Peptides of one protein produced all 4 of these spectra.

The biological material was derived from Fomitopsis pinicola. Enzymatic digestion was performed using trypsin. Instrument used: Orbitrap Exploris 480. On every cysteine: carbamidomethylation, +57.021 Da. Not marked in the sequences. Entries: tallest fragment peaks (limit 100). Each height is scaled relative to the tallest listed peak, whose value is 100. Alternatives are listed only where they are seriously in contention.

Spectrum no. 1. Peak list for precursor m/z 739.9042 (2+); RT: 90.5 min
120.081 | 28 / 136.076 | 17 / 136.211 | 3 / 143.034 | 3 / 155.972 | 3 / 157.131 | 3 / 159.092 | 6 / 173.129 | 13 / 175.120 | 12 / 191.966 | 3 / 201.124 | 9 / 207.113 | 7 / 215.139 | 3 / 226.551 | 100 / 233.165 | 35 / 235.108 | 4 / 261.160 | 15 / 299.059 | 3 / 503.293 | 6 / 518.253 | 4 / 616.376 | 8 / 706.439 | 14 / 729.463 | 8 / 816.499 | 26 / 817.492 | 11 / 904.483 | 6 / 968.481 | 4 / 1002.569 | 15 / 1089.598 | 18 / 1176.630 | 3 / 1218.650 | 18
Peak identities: 175.120 -> y1 | 503.293 -> y4 | 616.376 -> y5 | 729.463 -> y6 | 816.499 -> y7 | 1002.569 -> y8 | 1089.598 -> y9 | 1218.650 -> y10 | 261.160 -> b2 | 233.165 -> a2 | 173.129 -> internal SL-CO | 201.124 -> internal SL | 215.139 -> internal LT | 120.081 -> imm F | 159.092 -> imm W
Assignment: FLESWSLLTQVR
Confidence: confident

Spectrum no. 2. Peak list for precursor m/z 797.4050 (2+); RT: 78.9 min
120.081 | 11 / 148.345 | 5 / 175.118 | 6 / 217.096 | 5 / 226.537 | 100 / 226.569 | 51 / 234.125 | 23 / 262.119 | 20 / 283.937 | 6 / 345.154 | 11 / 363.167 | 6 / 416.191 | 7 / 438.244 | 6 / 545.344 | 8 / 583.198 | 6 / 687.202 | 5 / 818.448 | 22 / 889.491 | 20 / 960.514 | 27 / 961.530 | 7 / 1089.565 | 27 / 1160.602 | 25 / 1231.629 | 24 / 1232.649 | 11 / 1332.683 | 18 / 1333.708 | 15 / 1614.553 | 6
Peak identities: 175.118 -> y1 | 545.344 -> y5 | 818.448 -> y7 | 889.491 -> y8 | 960.514 -> y9 | 1089.565 -> y10 | 1160.602 -> y11 | 1231.629 -> y12 | 262.119 -> b2 | 363.167 -> b3 | 1332.683 -> b13 | 345.154 -> b3-H2O | 416.191 -> b4-H2O | 234.125 -> a2 | 120.081 -> imm F
Assignment: NFTAAEAASWGLISR
Confidence: confident

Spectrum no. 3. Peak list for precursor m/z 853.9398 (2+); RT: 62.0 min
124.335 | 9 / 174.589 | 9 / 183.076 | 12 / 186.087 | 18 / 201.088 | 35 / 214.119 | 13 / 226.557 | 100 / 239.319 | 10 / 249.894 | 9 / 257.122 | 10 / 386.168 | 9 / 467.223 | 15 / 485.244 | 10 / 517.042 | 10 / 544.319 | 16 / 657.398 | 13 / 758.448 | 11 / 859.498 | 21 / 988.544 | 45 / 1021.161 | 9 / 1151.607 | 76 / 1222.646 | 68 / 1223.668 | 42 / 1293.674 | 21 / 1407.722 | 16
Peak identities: 544.319 -> y5 | 657.398 -> y6 | 758.448 -> y7 | 859.498 -> y8 | 988.544 -> y9 | 1151.607 -> y10 | 1222.646 -> y11 | 1293.674 -> y12 | 1407.722 -> y13 | 201.088 -> b2 | 485.244 -> b5 | 183.076 -> b2-H2O | 467.223 -> b5-H2O | 186.087 -> internal NA | 214.119 -> internal VN | 257.122 -> internal NAA
Assignment: EAVNAAYETTLAQGLR
Confidence: confident

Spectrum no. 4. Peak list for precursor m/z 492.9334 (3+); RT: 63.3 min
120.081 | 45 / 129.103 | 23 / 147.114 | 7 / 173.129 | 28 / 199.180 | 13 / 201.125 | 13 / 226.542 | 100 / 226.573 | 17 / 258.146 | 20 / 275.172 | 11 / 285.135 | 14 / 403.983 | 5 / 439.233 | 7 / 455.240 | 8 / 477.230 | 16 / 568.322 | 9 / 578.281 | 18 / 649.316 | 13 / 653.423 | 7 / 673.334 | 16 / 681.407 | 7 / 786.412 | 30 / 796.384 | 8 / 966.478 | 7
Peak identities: 147.114 -> y1 | 275.172 -> y2 | 477.230 -> y4 | 578.281 -> y5 | 649.316 -> y6 | 796.384 -> y7 | 455.240 -> y8^2 | 966.478 -> y9 | 568.322 -> b5 | 681.407 -> b6 | 129.103 -> y1-H2O | 258.146 -> y2-NH3 | 199.180 -> a2 | 285.135 -> internal FH | 120.081 -> imm F
Assignment: LLFHGLFATSDQK
Confidence: confident

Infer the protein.
Probable enoyl-CoA hydratase, mitochondrial (FOMPIDRAFT_1026546, S8F3B0, Fomitopsis schrenkii).

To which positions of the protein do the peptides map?
FLESWSLLTQVR (87-98), NFTAAEAASWGLISR (168-182), EAVNAAYETTLAQGLR (211-226), LLFHGLFATSDQK (230-242).

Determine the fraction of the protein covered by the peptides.
22% coverage, from 56 of 259 residues.